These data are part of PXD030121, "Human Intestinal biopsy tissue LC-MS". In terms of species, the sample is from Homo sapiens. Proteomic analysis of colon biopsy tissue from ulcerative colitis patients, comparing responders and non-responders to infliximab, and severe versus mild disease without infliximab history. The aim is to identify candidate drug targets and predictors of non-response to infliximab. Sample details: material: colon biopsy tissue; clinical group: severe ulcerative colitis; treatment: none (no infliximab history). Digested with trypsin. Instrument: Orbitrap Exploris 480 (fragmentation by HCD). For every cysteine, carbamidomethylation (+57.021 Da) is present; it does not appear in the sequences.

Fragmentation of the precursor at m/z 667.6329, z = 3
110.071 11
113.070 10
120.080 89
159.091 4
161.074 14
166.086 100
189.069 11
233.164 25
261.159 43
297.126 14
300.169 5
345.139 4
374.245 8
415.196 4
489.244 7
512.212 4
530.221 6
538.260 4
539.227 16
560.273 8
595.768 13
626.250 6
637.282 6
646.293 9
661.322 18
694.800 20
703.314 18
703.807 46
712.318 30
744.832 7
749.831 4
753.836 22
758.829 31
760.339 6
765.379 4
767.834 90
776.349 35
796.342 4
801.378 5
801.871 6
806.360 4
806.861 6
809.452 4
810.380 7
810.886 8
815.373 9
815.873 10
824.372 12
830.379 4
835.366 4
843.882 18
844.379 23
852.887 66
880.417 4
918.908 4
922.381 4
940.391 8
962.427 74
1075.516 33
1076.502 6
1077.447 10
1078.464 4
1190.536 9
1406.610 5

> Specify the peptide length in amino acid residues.
17 amino acid residues.

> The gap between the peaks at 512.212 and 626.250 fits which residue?
That is a gap of 114.038, so it matches asparagine (N) (residue mass 114.043).

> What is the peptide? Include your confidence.
EGSTHNWQHITDQIGMF
Chance of being right: 99%
Not ruled out: none in contention

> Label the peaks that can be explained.
y1 166.086 | y2 297.126 | b5 512.212 | b6 626.250 | b8 940.391 | b9 1077.447 | b9^2+ 539.227 | b10 1190.536 | b10^2+ 595.768 | b11^2+ 646.293 | b12 1406.610 | b12^2+ 703.807 | b13^2+ 767.834 | b14^2+ 824.372 | b15^2+ 852.887 | b8-H2O 922.381 | b9-H2O^2+ 530.221 | b11-H2O^2+ 637.282 | b12-H2O^2+ 694.800 | b13-H2O^2+ 758.829 | b14-H2O^2+ 815.373 | b15-H2O^2+ 843.882 | b15-NH3^2+ 844.379 | internal GM-CO 161.074 | internal GM 189.069 | internal TDQ 345.139 | Imm-H 110.071 | Imm-F 120.080 | Imm-W 159.091 | b14-H2O^2+ 13C 815.873